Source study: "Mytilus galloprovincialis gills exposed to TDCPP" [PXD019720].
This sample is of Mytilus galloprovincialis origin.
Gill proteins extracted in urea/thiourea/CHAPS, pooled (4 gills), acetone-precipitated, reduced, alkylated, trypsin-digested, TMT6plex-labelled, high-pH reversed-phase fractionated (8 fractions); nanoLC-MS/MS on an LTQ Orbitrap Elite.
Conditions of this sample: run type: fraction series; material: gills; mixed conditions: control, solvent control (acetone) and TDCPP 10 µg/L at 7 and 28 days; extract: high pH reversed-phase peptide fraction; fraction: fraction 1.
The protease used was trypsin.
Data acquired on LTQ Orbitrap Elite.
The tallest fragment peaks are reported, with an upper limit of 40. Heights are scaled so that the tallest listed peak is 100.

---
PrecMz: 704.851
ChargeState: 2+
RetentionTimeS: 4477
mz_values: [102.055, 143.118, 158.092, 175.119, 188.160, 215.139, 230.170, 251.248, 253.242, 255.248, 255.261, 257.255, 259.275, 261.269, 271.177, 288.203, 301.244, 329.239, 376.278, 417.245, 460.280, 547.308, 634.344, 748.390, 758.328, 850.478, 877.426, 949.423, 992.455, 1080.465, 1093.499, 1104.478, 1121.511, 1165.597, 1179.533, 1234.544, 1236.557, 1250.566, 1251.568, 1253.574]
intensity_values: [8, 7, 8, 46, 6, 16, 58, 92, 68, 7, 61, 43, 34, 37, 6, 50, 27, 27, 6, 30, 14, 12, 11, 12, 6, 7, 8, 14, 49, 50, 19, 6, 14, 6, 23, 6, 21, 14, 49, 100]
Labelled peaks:
m/z 230.170: cleaved tag
m/z 1080.465: y9+
m/z 288.203: y2+
m/z 992.455: b7+
m/z 175.119: y1+
m/z 417.245: y3+
m/z 329.239: b1+
m/z 301.244: a1+
m/z 460.280: b2+
m/z 949.423: y8+
m/z 547.308: b3+
m/z 748.390: b5+
m/z 634.344: b4+
m/z 877.426: b6+
m/z 158.092: y1-NH3+
m/z 102.055: Imm-E
m/z 1104.478: b8-NH3+
m/z 271.177: y2-NH3+
m/z 758.328: y6-NH3+
Sequence: (tmt)-VMSSNEDEIR (high, 99%)
Chemical formula: C54[13C]4H98N15[15N]O22S; Monoisotopic mass: 1407.6867 Da; Matched intensity: 41%; Backbone bonds with an ion: 9 of 9; Source protein: Uncharacterized protein (MGAL_10B076897, A0A8B6DI09); Location: 318-327; Protein's organism: Mytilus galloprovincialis; Measured neutral mass: 1407.687 Da